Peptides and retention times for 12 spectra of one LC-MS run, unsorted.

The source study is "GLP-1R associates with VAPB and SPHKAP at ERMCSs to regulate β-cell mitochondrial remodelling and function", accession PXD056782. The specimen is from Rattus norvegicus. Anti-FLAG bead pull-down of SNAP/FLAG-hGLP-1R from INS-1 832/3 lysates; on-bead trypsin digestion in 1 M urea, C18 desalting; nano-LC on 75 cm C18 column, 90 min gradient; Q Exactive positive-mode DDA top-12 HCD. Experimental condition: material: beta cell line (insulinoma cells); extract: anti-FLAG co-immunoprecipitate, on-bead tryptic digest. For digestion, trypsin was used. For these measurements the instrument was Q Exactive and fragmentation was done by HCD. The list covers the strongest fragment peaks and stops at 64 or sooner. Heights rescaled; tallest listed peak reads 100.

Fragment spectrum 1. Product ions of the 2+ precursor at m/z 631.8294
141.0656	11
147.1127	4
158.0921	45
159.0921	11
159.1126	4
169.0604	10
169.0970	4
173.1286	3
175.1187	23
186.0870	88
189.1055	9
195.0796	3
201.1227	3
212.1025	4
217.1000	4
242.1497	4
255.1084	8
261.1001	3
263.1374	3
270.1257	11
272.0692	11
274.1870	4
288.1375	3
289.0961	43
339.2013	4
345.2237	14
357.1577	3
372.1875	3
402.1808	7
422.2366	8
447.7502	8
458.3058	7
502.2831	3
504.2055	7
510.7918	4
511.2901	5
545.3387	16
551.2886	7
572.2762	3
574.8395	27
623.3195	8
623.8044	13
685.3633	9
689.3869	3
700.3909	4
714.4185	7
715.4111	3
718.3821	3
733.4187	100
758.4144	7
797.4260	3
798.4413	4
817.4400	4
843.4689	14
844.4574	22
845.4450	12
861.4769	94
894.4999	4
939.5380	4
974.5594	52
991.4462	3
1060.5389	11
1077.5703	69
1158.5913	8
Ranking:
1. NACLQTSSLAVR: 0.99
Fragment annotation:
158.0921  a2+
169.0604  b2-NH3+
173.1286  int SL-CO
175.1187  y1+
186.0870  b2+
189.1055  int CL-CO
201.1227  int SL
217.1000  int CL
242.1497  int LQ
261.1001  a3+
272.0692  b3-NH3+
274.1870  y2+
288.1375  int ACL
289.0961  b3+
345.2237  y3+
402.1808  b4+
422.2366  y8-H2O++
458.3058  y4+
545.3387  y5+
623.3195  p-NH3++
715.4111  y7-H2O+
733.4187  y7+
843.4689  y8-H2O+
844.4574  y8-NH3+
861.4769  y8+
974.5594  y9+
1060.5389  y10-NH3+
1077.5703  y10+
Recorded at 58.7 min

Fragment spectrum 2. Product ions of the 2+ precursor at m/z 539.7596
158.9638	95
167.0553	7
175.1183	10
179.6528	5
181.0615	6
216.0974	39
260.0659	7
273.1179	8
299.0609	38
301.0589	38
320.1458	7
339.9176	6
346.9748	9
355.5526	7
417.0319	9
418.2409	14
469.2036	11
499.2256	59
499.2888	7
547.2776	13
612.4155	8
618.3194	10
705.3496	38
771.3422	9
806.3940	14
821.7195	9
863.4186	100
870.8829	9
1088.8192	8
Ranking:
1. SQGTSAEGSVR: 0.99
Fragment annotation:
175.1183  y1+
216.0974  b2+
273.1179  b3+
418.2409  y4+
547.2776  y5+
618.3194  y6+
705.3496  y7+
806.3940  y8+
863.4186  y9+
Recorded at 31.0 min

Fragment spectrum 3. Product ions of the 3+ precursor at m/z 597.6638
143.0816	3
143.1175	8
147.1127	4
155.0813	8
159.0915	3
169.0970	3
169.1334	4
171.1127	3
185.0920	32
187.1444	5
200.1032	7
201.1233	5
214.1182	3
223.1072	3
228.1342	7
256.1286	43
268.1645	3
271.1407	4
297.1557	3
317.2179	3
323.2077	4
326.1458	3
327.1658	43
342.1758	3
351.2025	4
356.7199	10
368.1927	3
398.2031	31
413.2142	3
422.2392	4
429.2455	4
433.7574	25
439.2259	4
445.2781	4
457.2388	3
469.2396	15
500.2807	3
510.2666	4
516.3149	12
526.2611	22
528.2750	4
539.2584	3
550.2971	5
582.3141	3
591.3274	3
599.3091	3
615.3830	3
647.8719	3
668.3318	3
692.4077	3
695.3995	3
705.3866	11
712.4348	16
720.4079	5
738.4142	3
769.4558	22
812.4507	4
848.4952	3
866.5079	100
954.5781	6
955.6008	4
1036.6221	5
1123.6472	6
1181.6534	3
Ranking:
1. [Acetyl]-AAAAAAGAASGLPGPVAQGLK: 0.99
Fragment annotation:
143.0816  int AA
143.1175  int GL-CO
147.1127  y1+
155.0813  int PG
171.1127  int GL
185.0920  b2+
200.1032  int AQ
214.1182  int AAA
228.1342  a3+
256.1286  b3+
268.1645  int GLP
271.1407  int AAAG
317.2179  y3+
327.1658  b4+
351.2025  int PGPV
356.7199  y7++
398.2031  b5+
422.2392  int PGPVA
433.7574  y9++
445.2781  y4+
469.2396  b6+
516.3149  y5+
526.2611  b7+
550.2971  int PGPVAQ
615.3830  y6+
668.3318  b9+
712.4348  y7+
769.4558  y8+
866.5079  y9+
1036.6221  y11+
1123.6472  y12+
Recorded at 93.9 min

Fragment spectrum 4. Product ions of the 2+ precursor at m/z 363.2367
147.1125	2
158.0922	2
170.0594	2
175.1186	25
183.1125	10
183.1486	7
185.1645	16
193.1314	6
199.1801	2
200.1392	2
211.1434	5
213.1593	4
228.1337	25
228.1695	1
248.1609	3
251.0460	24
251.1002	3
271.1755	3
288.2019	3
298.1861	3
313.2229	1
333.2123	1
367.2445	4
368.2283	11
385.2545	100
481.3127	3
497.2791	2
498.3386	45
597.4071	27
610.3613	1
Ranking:
1. GAVIPIR: 0.99
Fragment annotation:
158.0922  y1-NH3+
175.1186  y1+
183.1486  int IP-CO
185.1645  int VI-CO
200.1392  a3+
211.1434  int IP
213.1593  int VI
228.1337  b3+
271.1755  y2-NH3+
288.2019  y2+
367.2445  y3-H2O+
368.2283  y3-NH3+
385.2545  y3+
481.3127  y4-NH3+
498.3386  y4+
597.4071  y5+
Recorded at 54.8 min

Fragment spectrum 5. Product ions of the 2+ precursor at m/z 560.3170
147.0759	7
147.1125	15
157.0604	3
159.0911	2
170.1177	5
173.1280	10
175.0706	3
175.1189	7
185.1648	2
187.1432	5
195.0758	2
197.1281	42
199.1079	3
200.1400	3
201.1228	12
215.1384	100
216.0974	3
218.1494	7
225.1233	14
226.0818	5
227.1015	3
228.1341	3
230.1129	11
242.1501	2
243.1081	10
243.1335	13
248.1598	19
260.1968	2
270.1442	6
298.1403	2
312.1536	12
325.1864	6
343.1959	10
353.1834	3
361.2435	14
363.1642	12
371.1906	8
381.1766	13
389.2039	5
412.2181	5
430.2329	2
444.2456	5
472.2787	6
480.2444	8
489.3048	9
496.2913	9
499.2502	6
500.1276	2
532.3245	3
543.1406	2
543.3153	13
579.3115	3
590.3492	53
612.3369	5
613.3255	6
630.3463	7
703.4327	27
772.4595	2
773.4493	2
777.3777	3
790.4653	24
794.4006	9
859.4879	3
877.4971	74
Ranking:
1. EISSLTQLTK: 0.99
Fragment annotation:
147.0759  int SS-CO
147.1125  y1+
157.0604  int SS-H2O
173.1280  int IS-CO
175.0706  int SS
201.1228  int IS
215.1384  a2+
225.1233  b2-H2O+
230.1129  int TQ
242.1501  int QL
243.1335  b2+
248.1598  y2+
312.1536  b3-H2O+
325.1864  int LTQ-H2O
343.1959  int LTQ
361.2435  y3+
389.2039  int SSLT
444.2456  int TQLT
472.2787  y4-NH3+
489.3048  y4+
590.3492  y5+
703.4327  y6+
772.4595  y7-H2O+
790.4653  y7+
859.4879  y8-H2O+
877.4971  y8+
Recorded at 65.7 min

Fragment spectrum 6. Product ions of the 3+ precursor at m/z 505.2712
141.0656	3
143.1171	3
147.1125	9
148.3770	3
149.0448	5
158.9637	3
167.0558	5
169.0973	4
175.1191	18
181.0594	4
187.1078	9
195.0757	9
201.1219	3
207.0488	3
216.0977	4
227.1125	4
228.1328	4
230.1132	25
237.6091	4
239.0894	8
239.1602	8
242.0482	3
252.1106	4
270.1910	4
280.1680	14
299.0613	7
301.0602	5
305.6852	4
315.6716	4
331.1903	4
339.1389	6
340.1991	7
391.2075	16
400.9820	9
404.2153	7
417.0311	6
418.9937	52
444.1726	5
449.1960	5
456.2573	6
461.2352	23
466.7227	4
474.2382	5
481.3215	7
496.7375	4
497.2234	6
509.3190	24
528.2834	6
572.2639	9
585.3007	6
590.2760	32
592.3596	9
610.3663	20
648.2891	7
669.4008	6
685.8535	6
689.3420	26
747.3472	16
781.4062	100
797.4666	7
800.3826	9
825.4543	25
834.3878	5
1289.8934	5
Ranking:
1. LRPAATSQVEGAGEK: 0.99
Fragment annotation:
147.1125  y1+
175.1191  b3-H2O++
270.1910  b2+
305.6852  b6++
340.1991  b7-H2O++
404.2153  y4+
461.2352  y5+
481.3215  a5+
509.3190  b5+
572.2639  y6-H2O+
590.2760  y6+
592.3596  b6-H2O+
610.3663  b6+
689.3420  y7+
800.3826  y8-NH3+
825.4543  b8+
Recorded at 38.2 min

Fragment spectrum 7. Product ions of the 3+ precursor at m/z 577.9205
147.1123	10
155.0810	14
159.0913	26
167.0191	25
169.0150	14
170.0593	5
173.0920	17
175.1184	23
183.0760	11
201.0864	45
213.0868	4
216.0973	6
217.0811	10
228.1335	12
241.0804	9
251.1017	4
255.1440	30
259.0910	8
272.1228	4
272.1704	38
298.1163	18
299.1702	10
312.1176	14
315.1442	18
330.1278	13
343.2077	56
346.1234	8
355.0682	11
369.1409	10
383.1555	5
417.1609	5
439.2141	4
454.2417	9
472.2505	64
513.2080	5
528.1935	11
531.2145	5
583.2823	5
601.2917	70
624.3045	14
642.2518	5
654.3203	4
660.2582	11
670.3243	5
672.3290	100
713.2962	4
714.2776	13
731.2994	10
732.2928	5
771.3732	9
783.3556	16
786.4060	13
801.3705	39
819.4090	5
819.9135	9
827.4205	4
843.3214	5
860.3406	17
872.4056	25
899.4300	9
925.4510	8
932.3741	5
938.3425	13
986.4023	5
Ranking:
1. WQSEEAEAEAEEAPR: 0.99
Fragment annotation:
159.0913  Imm-W
173.0920  int EA-CO
175.1184  y1+
183.0760  int EA-H2O
201.0864  int EA
216.0973  int QS
217.0811  int SE
241.0804  int EE-H2O
255.1440  y2-NH3+
259.0910  int EE
272.1228  int AEA
272.1704  y2+
298.1163  b2-NH3+
312.1176  int EEA-H2O
315.1442  b2+
330.1278  int EEA
343.2077  y3+
346.1234  int SEE
417.1609  int SEEA
454.2417  y4-H2O+
472.2505  y4+
513.2080  b4-H2O+
531.2145  b4+
583.2823  y5-H2O+
601.2917  y5+
642.2518  b5-H2O+
654.3203  y6-H2O+
660.2582  b5+
672.3290  y6+
714.2776  b6-NH3+
731.2994  b6+
783.3556  y7-H2O+
801.3705  y7+
860.3406  b7+
872.4056  y8+
Recorded at 57.1 min

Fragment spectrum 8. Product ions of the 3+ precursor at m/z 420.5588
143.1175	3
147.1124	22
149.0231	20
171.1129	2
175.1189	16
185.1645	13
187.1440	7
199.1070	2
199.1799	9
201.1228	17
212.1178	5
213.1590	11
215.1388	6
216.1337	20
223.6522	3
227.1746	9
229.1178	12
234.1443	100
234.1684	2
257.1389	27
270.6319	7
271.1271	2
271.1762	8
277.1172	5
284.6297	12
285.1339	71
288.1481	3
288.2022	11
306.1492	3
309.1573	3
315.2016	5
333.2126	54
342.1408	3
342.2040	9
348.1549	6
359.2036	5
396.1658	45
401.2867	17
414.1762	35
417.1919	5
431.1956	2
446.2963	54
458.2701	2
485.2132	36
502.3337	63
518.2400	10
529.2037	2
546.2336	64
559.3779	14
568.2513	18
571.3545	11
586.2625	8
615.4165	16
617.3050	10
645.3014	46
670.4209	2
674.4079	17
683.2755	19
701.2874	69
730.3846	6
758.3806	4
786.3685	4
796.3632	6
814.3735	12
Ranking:
1. HFEATDILVSK: 0.99
Fragment annotation:
147.1124  y1+
185.1645  int LV-CO
199.1799  int IL-CO
201.1228  int DI-CO
213.1590  int LV
215.1388  y4-NH3++
216.1337  y2-H2O+
223.6522  y4++
227.1746  int IL
229.1178  int DI
234.1443  y2+
257.1389  a2+
277.1172  int FE
284.6297  b5-H2O++
285.1339  b2+
315.2016  y3-H2O+
333.2126  y3+
342.1408  b6-H2O++
342.2040  int DIL
348.1549  int FEA
396.1658  b3-H2O+
414.1762  b3+
446.2963  y4+
485.2132  b4+
559.3779  y5+
568.2513  b5-H2O+
586.2625  b5+
674.4079  y6+
683.2755  b6-H2O+
701.2874  b6+
796.3632  b7-H2O+
814.3735  b7+
Likely also present: MREEVITLIR/3 at m/z 420.58, with y1+ 175.1189, b2+ 288.1481, y2+ 288.2022, y3+ 401.2867, b3+ 417.1919, y4+ 502.3337, b4+ 546.2336, y5+ 615.4165, b5+ 645.3014, b6+ 758.3806
Recorded at 64.4 min

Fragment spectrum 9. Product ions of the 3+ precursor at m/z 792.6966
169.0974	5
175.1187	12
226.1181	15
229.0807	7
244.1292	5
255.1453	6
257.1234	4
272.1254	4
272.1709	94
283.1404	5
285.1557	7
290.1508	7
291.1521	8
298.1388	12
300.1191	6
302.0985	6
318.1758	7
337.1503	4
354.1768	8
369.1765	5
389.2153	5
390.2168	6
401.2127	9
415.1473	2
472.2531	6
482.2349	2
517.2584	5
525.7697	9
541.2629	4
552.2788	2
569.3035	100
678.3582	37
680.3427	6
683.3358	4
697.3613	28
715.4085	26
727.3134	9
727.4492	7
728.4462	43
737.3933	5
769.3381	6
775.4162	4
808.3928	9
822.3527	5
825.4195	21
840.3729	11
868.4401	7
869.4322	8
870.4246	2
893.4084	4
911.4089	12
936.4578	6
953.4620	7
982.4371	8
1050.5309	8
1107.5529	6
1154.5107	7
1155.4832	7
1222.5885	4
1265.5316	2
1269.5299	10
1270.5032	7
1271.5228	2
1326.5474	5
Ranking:
1. [Acetyl]-ADADKPEAAAGDDGPQQQPAEPR: 0.99
Fragment annotation:
169.0974  int PA
175.1187  y1+
226.1181  int PQ
229.0807  b2+
244.1292  int DK
255.1453  y2-NH3+
257.1234  int QQ
272.1254  b5++
272.1709  y2+
283.1404  int GPQ
285.1557  y5++
298.1388  int PEA
300.1191  b3+
302.0985  int DAD
354.1768  int PQQ
369.1765  int PEAA
401.2127  y3+
415.1473  b4+
472.2531  y4+
482.2349  int PQQQ
517.2584  y9-NH3++
525.7697  y9++
552.2788  y5-NH3+
569.3035  y5+
680.3427  y6-NH3+
697.3613  y6+
769.3381  b7+
808.3928  y7-NH3+
822.3527  b8-H2O+
825.4195  y7+
840.3729  b8+
893.4084  b9-H2O+
911.4089  b9+
936.4578  y8-NH3+
982.4371  b10+
1050.5309  y9+
1107.5529  y10+
1154.5107  b12+
1222.5885  y11+
1269.5299  b13+
1326.5474  b14+
Recorded at 50.1 min

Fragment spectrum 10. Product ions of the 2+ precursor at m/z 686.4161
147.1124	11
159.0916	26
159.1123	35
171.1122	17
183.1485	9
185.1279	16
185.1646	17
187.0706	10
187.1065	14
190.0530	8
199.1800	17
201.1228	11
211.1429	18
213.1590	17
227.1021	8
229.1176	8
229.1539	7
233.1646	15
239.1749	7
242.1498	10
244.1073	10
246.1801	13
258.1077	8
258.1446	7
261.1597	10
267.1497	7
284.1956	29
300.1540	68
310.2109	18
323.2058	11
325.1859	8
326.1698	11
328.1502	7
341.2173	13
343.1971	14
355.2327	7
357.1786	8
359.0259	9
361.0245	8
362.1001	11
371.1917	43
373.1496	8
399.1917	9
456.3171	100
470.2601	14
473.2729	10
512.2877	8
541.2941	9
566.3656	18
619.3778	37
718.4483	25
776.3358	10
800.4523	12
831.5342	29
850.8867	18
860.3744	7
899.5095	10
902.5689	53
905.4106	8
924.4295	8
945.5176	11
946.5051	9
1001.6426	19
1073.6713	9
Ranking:
1. ADLAVAIVYPLVK: 0.99
Fragment annotation:
147.1124  y1+
171.1122  int AV
183.1485  int PL-CO
185.1279  int LA
185.1646  int IV-CO
187.0706  b2+
201.1228  int DL-CO
211.1429  int PL
213.1590  int IV
229.1176  int DL
229.1539  y2-NH3+
242.1498  int AVA
246.1801  y2+
284.1956  int LAV
300.1540  b3+
310.2109  int PLV
343.1971  a4+
355.2327  int LAVA
371.1917  b4+
456.3171  y4+
470.2601  b5+
473.2729  int IVYP
541.2941  b6+
619.3778  y5+
718.4483  y6+
831.5342  y7+
902.5689  y8+
1001.6426  y9+
Recorded at 97.1 min

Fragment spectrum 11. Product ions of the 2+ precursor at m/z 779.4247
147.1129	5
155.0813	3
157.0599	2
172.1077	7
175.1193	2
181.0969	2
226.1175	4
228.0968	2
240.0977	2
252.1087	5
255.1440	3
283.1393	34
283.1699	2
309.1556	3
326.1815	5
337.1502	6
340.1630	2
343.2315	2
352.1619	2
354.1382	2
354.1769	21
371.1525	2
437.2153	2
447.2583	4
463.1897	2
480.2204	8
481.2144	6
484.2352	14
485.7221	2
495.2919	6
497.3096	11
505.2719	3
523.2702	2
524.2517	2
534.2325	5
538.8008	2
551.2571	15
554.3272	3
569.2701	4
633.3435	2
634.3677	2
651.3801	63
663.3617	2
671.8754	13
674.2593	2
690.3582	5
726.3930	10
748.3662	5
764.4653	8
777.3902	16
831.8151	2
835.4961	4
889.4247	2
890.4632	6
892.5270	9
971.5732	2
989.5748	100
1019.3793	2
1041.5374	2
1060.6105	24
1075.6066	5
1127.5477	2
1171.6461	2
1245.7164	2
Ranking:
1. GGTPGQAPGALPGPGPVK: 0.99
Fragment annotation:
147.1129  y1+
155.0813  int PG
226.1175  int APG
283.1393  int PGQ
309.1556  int PGPG
343.2315  y3+
352.1619  b5-H2O+
354.1769  int PGQA
480.2204  b6-H2O+
495.2919  y11++
497.3096  y5+
505.2719  int PGPGPV
551.2571  b7-H2O+
554.3272  y6+
569.2701  b7+
651.3801  y7+
663.3617  y15-NH3++
671.8754  y15++
764.4653  y8+
835.4961  y9+
892.5270  y10+
989.5748  y11+
1060.6105  y12+
1171.6461  y13-NH3+
Recorded at 57.6 min

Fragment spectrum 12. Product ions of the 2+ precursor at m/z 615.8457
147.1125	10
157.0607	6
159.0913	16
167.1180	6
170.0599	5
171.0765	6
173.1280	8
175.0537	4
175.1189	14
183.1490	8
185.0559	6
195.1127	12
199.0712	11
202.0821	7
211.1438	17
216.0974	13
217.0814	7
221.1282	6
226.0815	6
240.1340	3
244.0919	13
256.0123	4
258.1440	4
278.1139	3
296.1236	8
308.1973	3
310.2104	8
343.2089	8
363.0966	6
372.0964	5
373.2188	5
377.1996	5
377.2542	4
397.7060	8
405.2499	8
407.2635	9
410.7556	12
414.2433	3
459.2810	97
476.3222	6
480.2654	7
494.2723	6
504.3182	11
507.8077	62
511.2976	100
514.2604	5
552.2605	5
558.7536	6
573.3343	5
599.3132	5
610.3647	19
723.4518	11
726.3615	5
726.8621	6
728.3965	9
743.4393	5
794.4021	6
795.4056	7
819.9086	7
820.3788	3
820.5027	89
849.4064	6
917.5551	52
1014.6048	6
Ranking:
1. ESPPPLVPPAAR: 0.99
Fragment annotation:
167.1180  int PP-CO
175.1189  y1+
183.1490  int PL-CO
195.1127  int PP
199.0712  b2-H2O+
211.1438  int PL
217.0814  b2+
240.1340  int PAA
296.1236  b3-H2O+
308.1973  int PPL
310.2104  int PLV
405.2499  int PPPL
407.2635  int PPLV
410.7556  y8++
414.2433  y4+
459.2810  y9++
494.2723  y5-NH3+
504.3182  int PPPLV
507.8077  y10++
511.2976  y5+
610.3647  y6+
723.4518  y7+
820.5027  y8+
917.5551  y9+
1014.6048  y10+
Recorded at 61.9 min